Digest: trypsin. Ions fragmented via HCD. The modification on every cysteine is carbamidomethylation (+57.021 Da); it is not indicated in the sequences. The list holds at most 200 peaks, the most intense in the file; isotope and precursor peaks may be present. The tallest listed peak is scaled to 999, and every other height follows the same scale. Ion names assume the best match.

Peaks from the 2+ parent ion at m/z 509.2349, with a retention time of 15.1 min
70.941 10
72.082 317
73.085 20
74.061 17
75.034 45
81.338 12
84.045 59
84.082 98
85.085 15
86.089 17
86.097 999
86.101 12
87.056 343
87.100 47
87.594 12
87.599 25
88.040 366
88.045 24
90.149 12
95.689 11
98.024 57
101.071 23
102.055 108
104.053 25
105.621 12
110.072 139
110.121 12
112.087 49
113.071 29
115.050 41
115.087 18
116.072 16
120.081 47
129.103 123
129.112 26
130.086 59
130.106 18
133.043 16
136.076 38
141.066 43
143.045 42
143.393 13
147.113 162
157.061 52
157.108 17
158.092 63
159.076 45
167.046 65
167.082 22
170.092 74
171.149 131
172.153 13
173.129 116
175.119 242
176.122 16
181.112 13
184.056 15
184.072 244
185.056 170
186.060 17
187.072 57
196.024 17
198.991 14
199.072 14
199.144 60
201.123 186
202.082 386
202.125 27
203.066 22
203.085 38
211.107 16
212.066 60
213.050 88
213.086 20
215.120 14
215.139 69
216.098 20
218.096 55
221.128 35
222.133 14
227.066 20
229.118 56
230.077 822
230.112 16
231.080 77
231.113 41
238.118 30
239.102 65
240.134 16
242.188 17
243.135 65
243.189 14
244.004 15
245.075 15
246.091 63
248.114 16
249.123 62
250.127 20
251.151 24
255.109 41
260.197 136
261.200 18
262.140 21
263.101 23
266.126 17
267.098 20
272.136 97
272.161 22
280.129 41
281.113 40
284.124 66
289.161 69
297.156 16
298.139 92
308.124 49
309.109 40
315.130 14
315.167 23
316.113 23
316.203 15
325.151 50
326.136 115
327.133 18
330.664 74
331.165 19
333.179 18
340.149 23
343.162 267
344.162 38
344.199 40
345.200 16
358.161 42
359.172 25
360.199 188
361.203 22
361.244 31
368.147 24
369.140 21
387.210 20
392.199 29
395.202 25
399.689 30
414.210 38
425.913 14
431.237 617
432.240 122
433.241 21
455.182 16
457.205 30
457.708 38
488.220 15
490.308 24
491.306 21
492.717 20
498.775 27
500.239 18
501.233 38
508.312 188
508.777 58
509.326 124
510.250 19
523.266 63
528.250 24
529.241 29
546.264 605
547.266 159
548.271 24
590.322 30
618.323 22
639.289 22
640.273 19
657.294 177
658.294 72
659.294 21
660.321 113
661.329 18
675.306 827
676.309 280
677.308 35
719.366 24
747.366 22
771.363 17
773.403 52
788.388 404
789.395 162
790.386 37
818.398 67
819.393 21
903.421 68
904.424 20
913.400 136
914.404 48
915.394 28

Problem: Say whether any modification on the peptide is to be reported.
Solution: The answer is no.

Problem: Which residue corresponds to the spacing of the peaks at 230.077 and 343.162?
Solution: The interval measures 113.085 and matches leucine or isoleucine (L/I), residue mass 113.084.

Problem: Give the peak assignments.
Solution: 175.12 -> y1 +R | 289.16 -> y2 +N | 360.20 -> y3 +A | 431.24 -> y4 +A | 546.26 -> y5 +D | 675.31 -> y6 +E | 788.39 -> y7 +L | 903.42 -> y8 +D | 230.08 -> b2 +ND | 343.16 -> b3 +L | 157.11 -> y1-H2O | 158.09 -> y1-NH3 | 272.14 -> y2-NH3 | 414.21 -> y4-NH3 | 528.25 -> y5-H2O | 529.24 -> y5-NH3 | 657.29 -> y6-H2O | 771.36 -> y7-NH3 | 212.07 -> b2-H2O | 213.05 -> b2-NH3 | 325.15 -> b3-H2O | 326.14 -> b3-NH3 | 455.18 -> b4-NH3 | 87.06 -> a1 | 202.08 -> a2 | 315.17 -> a3 | 159.08 -> int(DA-CO) | 187.07 -> int(DA) | 201.12 -> int(DL-CO) | 215.14 -> int(LE-CO) | 227.07 -> int(ED-H2O) | 229.12 -> int(DL) | 243.14 -> int(LE) | 245.08 -> int(ED) | 316.11 -> int(EDA) | 340.15 -> int(DLE-H2O) | 358.16 -> int(DLE) | 84.05 -> Imm-E-H2O | 86.10 -> Imm-L/I | 88.04 -> Imm-D | 102.06 -> Imm-E | 112.09 -> Imm-R-NH3 | 87.10 -> Imm-L/I iso1 | 176.12 -> y1 iso1 | 202.13 -> int(DL-CO) iso1 | 203.09 -> a2 iso1 | 231.08 -> b2 iso1 | 344.16 -> b3 iso1 | 361.20 -> y3 iso1 | 432.24 -> y4 iso1 | 433.24 -> y4 iso2 | 547.27 -> y5 iso1 | 548.27 -> y5 iso2 | 658.29 -> y6-H2O iso1 | 659.29 -> y6-H2O iso2 | 676.31 -> y6 iso1 | 677.31 -> y6 iso2 | 789.40 -> y7 iso1 | 904.42 -> y8 iso1

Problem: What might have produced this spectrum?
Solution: NDLEDAANR
Certainty: 99%

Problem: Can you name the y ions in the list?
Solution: y1, y2, y3, y4, y5, y6, y7 and y8.

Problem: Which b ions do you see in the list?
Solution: b2 and b3.

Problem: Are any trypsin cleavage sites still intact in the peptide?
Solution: It has none.

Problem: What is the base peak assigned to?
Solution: That peak, m/z 86.097, is Imm-L/I: the immonium ion of leucine or isoleucine.